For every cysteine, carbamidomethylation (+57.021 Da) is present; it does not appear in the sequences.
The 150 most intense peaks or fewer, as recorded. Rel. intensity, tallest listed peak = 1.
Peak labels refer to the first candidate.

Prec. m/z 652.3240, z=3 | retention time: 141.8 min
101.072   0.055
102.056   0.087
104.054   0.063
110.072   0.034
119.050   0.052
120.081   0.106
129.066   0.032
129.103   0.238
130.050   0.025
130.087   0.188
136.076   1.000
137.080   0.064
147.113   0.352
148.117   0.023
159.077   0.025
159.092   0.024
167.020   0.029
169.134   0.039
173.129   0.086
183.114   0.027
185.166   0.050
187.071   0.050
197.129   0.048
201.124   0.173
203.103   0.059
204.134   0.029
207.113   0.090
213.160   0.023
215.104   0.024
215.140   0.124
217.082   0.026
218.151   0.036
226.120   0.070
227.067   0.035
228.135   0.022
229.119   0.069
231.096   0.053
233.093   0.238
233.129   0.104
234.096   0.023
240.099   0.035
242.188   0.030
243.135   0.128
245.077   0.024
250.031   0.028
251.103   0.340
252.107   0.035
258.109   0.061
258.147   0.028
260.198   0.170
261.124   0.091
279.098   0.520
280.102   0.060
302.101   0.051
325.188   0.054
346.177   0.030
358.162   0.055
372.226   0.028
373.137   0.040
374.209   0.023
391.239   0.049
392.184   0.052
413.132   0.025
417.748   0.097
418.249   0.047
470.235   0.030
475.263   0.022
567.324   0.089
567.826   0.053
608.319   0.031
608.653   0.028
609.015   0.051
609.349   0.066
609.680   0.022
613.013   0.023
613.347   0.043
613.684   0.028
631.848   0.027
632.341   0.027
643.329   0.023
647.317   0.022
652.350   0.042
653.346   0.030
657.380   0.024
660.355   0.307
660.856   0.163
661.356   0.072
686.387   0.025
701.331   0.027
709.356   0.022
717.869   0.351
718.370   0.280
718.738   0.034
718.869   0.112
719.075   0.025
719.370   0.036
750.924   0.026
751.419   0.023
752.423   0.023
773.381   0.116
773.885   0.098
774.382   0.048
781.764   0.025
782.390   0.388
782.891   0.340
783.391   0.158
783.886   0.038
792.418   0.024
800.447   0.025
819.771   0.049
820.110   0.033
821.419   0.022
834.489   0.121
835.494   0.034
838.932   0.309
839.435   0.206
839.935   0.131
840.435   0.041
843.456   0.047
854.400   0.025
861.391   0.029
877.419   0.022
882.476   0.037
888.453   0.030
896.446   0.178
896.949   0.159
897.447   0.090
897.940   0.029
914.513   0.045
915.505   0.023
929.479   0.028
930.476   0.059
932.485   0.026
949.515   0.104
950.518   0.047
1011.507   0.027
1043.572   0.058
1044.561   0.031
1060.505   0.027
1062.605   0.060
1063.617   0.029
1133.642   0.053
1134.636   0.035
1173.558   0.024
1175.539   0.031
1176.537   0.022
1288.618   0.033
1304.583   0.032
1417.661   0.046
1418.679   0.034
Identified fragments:
102.06 E immonium
104.05 M immonium
129.10 y1-18
130.09 y1-17
136.08 Y immonium
137.08 Y immonium isotope
147.11 y1
148.12 y1 isotope
159.08 internal GE-28
173.13 internal SL-28
183.11 internal SL-18
187.07 internal GE
201.12 internal SL
215.14 internal IE-28
217.08 internal ED-28
227.07 internal ED-18
229.12 internal DI
240.10 internal GEA-18
242.19 y2-18
243.14 internal IE
245.08 internal ED
251.10 a2
252.11 a2 isotope
258.11 internal GEA
260.20 y2
279.10 b2
280.10 b2 isotope
302.10 internal EDG
358.16 internal DIE
373.14 internal DGEA
374.21 y3-17
391.24 y3
392.18 b3
417.75 y7^2+
418.25 y7^2+ isotope
475.26 y8^2+
567.32 y10^2+
567.83 y10^2+ isotope
631.85 y11^2+
660.36 y12^2+
660.86 y12^2+ isotope
661.36 y12^2+ 2nd isotope
709.36 y13-17^2+
717.87 y13^2+
718.37 y13^2+ isotope
718.87 y13^2+ 2nd isotope
719.37 y13^2+ 3rd isotope
773.38 y14-18^2+
773.89 y14-18^2+ isotope
774.38 y14-18^2+ 2nd isotope
782.39 y14^2+
782.89 y14^2+ isotope
783.39 y14^2+ 2nd isotope
783.89 y14^2+ 3rd isotope
834.49 y7
835.49 y7 isotope
838.93 y15^2+
839.44 y15^2+ isotope
839.94 y15^2+ 2nd isotope
840.44 y15^2+ 3rd isotope
896.45 y16^2+
896.95 y16^2+ isotope
897.45 y16^2+ 2nd isotope
932.49 y8-17
949.52 y8
950.52 y8 isotope
1062.61 y9
1063.62 y9 isotope
1133.64 y10
1134.64 y10 isotope
Interpretation: YDIEDGEAIDSRSLMIK (prob. 0.99)
Mods: none; Molecular formula: C83H135N21O31S; Calculated mass: 1953.9354 Da; Explained intensity: 74%; Species: Homo sapiens; Precursor neutral mass: 1953.950 Da; Order not fixed by the main ion series: S11-L14

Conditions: Sample from Homo sapiens. The sample was digested using trypsin. Fragment ions were generated by HCD.